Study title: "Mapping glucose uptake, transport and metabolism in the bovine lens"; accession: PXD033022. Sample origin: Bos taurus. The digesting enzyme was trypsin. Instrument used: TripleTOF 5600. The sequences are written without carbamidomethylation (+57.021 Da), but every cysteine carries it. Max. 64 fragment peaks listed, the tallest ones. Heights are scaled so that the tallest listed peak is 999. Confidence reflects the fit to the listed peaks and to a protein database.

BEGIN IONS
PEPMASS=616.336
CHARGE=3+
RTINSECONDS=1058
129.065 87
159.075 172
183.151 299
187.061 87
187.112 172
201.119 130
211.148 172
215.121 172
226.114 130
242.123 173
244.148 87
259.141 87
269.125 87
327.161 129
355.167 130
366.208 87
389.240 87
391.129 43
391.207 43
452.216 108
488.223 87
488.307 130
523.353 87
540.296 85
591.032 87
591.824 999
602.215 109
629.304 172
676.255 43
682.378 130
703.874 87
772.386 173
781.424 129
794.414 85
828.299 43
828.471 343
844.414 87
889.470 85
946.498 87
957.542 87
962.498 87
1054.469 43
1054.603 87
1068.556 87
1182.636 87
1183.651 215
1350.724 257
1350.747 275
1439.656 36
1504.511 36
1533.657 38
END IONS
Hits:
  GAASPLPAPQEPKDVLEK: 90%
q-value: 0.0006
Protein: Protein disulfide-isomerase TMX3 (TMX3, A0AAF6DLF6)
Protein's organism: Bos taurus
Identified fragments:
129.065,b2
269.125,b4-H2O
389.240,y3
452.216,internal-PQEP
488.307,y4
591.824,y10 2+
682.378,internal-PKDVLE
828.471,y7
1068.556,y9-NH3
1182.636,y10
1350.724,y12